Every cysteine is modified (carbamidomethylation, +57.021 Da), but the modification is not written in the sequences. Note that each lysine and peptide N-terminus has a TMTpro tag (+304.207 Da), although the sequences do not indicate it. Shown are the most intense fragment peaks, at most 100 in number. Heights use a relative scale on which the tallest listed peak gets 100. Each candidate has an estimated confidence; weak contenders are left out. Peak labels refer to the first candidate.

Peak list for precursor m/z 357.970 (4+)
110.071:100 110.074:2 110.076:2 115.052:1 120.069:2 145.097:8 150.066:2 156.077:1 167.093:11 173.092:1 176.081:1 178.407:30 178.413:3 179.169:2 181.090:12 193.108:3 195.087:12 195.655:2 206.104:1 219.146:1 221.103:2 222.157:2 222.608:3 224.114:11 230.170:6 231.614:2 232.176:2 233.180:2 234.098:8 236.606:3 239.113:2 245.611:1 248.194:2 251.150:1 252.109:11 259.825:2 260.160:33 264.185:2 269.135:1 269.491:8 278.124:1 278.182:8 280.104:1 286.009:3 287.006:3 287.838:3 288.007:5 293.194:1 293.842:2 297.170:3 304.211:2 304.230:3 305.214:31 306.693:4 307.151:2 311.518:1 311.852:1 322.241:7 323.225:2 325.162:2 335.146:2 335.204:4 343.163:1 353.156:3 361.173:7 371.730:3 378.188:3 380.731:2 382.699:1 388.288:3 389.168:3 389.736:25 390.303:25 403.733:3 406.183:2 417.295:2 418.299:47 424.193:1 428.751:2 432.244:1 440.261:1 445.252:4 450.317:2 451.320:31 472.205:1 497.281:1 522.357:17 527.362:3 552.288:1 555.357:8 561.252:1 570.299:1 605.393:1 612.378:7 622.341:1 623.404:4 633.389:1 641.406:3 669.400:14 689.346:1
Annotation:
451.32,y(1)
522.36,y(2)
623.40,y(3)
380.73,y(4)²⁺
418.30,b(1)
555.36,b(2)
278.18,b(2)²⁺
612.38,b(3)
306.69,b(3)²⁺
669.40,b(4)
335.20,b(4)²⁺
403.73,b(5)²⁺
269.49,b(5)³⁺
605.39,y(3)-H2O
371.73,y(4)-H2O²⁺
428.75,y(6)-H2O²⁺
497.28,y(7)-H2O²⁺
445.25,b(6)-H2O²⁺
390.30,a(1)
527.36,a(2)
641.41,a(4)
145.10,int. TA-CO
167.09,int. HG-CO
173.09,int. TA
195.09,int. HG
221.10,int. HT-H2O
239.11,int. HT
252.11,int. HGG
353.16,int. GGHT
389.17,int. HGGH
110.07,immonium H
305.21,tag ion
Putative IDs:
- IHGGHTAK, probability 99%
Modifications: only the fixed ones; Bond coverage: 7 of 7; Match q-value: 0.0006; Precursor neutral mass: 1427.851 Da; Order not fixed by the main ion series: none

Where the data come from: Species sampled: Homo sapiens. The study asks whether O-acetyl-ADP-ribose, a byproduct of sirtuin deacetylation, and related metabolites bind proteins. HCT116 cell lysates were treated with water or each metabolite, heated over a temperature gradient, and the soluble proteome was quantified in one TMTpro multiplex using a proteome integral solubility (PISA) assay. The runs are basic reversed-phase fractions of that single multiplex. The sample: strain: HCT116; material: cell lysate; extract: soluble fraction after 48-58 °C heat gradient; multiplexed treatments: water control, O-acetyl-ADP-ribose, ADP-ribose, nicotinamide, NAD, AMP (1 mM each). The peptides result from digestion with trypsin. Mass spectrometer: Orbitrap Fusion Lumos. Fragmentation method: HCD.